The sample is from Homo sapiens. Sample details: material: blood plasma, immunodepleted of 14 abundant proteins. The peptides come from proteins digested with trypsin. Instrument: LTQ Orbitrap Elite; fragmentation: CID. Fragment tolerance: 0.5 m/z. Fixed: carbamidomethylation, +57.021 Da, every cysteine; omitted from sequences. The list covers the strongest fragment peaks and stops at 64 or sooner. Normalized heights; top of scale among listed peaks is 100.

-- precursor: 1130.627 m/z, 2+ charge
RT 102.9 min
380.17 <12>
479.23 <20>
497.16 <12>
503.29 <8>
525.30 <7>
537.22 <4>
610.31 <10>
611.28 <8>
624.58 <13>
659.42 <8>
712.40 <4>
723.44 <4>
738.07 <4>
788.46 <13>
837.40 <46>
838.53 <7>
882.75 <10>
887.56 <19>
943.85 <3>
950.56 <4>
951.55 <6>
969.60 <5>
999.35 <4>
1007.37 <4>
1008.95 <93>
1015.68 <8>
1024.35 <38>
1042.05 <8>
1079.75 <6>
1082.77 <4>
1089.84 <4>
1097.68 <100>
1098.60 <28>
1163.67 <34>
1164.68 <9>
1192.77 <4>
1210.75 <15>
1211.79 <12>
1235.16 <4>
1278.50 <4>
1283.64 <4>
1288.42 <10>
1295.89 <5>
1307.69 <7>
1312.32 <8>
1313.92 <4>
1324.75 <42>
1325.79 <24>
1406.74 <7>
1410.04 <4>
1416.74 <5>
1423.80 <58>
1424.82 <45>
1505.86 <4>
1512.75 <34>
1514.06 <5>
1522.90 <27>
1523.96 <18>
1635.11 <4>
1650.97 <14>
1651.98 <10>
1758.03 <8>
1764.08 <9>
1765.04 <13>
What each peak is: 503.29 is y4, 659.42 is y5, 788.46 is y6, 887.56 is y7, 1097.68 is y9, 1210.75 is y10, 1324.75 is y11, 1423.80 is y12, 712.40 is y12++, 1522.90 is y13, 1650.97 is y14, 1764.08 is y15, 882.75 is y15++, 1024.35 is y18++, 497.16 is b5, 610.31 is b6, 837.40 is b8, 1163.67 is b11, 1758.03 is b16, 1192.77 is y10-H2O, 1307.69 is y11-NH3, 1406.74 is y12-NH3, 1505.86 is y13-NH3, 380.17 is b4-H2O, 479.23 is b5-H2O, 838.53 is b8 13C, 1098.60 is y9 13C, 1164.68 is b11 13C, 1211.79 is y10 13C, 1325.79 is y11 13C, 1424.82 is y12 13C, 1523.96 is y13 13C, 1651.98 is y14 13C
Plausible peptides:
* [+27.9949]-GQPSVLQVVNLPIVERPVCK (strong)
Modified residues: formylation on the N-terminus | Calculated monoisotopic mass: 2259.2409 Da | Bonds covered: 12 of 19 | Protein match: Prothrombin (F2, P00734) | Residues: 518-537 | Stretches of unproven order: G1-Q2, P3-V5, P12-I13, P17-K20